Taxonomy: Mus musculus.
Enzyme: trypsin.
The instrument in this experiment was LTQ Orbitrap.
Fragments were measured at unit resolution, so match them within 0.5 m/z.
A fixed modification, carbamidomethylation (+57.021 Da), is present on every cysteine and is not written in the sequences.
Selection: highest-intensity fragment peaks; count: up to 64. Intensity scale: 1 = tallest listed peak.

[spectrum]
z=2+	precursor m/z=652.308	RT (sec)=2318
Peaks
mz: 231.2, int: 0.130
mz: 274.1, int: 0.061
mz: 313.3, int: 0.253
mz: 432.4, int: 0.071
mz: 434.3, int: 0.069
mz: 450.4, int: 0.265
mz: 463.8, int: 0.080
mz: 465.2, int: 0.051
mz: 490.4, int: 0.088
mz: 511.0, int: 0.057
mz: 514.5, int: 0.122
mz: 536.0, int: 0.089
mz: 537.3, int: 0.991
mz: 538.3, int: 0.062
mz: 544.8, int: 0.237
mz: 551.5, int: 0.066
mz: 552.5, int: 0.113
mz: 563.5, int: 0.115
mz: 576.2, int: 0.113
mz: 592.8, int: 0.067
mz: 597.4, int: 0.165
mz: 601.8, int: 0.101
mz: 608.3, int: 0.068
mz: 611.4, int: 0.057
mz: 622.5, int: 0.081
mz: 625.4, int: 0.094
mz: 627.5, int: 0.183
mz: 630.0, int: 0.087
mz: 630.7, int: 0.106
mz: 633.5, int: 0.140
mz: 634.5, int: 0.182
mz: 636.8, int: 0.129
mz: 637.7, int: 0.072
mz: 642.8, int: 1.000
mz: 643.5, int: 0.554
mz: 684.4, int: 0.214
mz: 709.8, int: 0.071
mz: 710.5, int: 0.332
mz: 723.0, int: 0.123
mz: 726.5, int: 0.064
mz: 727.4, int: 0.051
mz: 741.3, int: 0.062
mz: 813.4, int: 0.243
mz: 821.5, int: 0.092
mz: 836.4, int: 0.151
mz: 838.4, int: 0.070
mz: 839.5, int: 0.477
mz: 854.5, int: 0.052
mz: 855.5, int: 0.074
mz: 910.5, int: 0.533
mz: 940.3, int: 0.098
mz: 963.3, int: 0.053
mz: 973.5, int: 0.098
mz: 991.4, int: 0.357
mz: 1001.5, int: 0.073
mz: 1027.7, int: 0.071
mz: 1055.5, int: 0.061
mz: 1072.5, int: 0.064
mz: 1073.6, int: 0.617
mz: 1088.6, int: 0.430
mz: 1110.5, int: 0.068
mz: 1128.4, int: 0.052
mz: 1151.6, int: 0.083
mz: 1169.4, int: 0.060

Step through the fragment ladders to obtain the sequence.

From precursor m/z 652.308 and charge 2+, the neutral mass comes to 1302.601 Da.

From the C-terminus, the y series, with water plus one proton (19.018) as its origin:
y2 313.3: +294.3 = possibly F + F, or F + M(+15.99), or M + Y, or M(+15.99) + M(+15.99)
y3 450.4: +137.1 = H
y4 563.5: +113.1 = L/I
y5 710.5: +147.0 = F
y6 839.5: +129.0 = E
y7 910.5: +71.0 = A
y8 1073.6: +163.1 = Y
Taking the last y ion from MH+ leaves 230.0 = possibly D + D, or E + T, or M + V

b series, read from the N-terminus, beginning at a proton (1.007):
b2 231.2: +230.2 = possibly D + D, or E + T, or M + V
b4 465.2: +234.0 = possibly A + Y, or F + S, or H + P, or M(+15.99) + S
b6 741.3: +276.1 = possibly E + F, or E + M(+15.99), or L/I + Y
b7 854.5: +113.2 = L/I
b9 1151.6: +297.1 = possibly C(+57.02) + H
From: last b ion; to: whole peptide (MH+ - H2O); difference: 134.0 = a gap (residues unknown)

Between the cleavages of b 1151.6 and y 313.3, by the precursor mass: 160.3 = C(+57.02)

Combined: {230.2}YAEFLHC{134.0}. These steps give only the mass of each gap. Each L may be isoleucine.

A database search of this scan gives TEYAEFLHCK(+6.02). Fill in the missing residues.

230.2 = TE (calculated 230.090)
134.0 = K(+6.02) (calculated 134.115)
The peptide's calculated mass is 1302.601 Da.

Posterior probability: 99%
Peak identities:
  231.2 b2
  313.3 y2
  432.4 y3-H2O
  450.4 y3
  465.2 b4
  537.3 y8^2
  563.5 y4
  601.8 y9^2
  643.5 precursor-H2O^2
  710.5 y5
  741.3 b6
  821.5 y6-H2O
  836.4 b7-H2O
  839.5 y6
  854.5 b7
  910.5 y7
  973.5 b8-H2O
  1055.5 y8-H2O
  1073.6 y8
  1151.6 b9